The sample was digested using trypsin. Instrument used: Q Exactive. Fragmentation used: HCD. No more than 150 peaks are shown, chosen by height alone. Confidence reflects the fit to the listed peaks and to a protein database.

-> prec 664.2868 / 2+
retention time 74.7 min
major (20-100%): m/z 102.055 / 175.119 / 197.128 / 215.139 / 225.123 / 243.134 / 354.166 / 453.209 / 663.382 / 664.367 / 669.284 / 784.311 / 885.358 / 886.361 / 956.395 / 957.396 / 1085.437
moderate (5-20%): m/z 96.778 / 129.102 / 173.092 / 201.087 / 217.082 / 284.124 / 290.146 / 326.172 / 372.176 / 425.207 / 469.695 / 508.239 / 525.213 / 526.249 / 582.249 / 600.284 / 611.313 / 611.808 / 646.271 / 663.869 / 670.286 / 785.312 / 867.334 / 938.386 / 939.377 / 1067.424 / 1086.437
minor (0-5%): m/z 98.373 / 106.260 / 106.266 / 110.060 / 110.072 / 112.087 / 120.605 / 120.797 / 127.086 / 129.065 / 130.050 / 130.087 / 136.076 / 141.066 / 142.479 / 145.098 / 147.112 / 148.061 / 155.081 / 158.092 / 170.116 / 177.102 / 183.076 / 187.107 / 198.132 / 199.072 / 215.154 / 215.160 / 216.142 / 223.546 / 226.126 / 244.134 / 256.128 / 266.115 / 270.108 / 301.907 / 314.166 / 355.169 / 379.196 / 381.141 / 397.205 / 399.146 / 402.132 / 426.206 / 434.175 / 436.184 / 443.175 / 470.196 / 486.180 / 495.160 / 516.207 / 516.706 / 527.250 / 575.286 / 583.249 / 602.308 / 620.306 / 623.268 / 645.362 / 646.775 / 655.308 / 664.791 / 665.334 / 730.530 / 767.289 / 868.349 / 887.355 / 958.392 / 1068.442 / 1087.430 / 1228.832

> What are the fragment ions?
215.14 → a2+
885.36 → y7+
956.40 → y8+
784.31 → y6+
1085.44 → y9+
669.28 → y5+
354.17 → b3-H2O+
225.12 → b2-H2O+
102.06 → a1+
243.13 → b2+
175.12 → y1+
957.40 → y8+ isotope
453.21 → y3+
886.36 → y7+ isotope
201.09 → int EA
1086.44 → y9+ isotope
785.31 → y6+ isotope
372.18 → b3+
1067.42 → y9-H2O+
582.25 → y4+
290.15 → y2+
670.29 → y5+ isotope
425.21 → b4-H2O+
938.39 → y8-H2O+
173.09 → int AT
526.25 → b5-H2O+
469.70 → y8-H2O++
217.08 → int TD
939.38 → y8-NH3+
355.17 → b3-H2O+ isotope
155.08 → int AT-H2O
216.14 → a2+ isotope
183.08 → int EA-H2O
226.13 → b2-H2O+ isotope
145.10 → int AT-CO
527.25 → b5-H2O+ isotope
434.18 → y7-H2O++
767.29 → y6-NH3+
199.07 → int TD-H2O
470.20 → y8-H2O++ isotope
136.08 → imm Y
958.39 → y8+ 2nd isotope
436.18 → y3-NH3+
158.09 → y1-NH3+
112.09 → imm R-NH3
583.25 → y4+ isotope
426.21 → b4-H2O+ isotope

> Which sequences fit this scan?
ELEATDSEYDR [99%]

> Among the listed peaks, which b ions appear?
b2 and b3.

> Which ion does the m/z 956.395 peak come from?
At m/z 956.395 the ion is y8+, which denotes the last 8 residues (ATDSEYDR), charge 1+.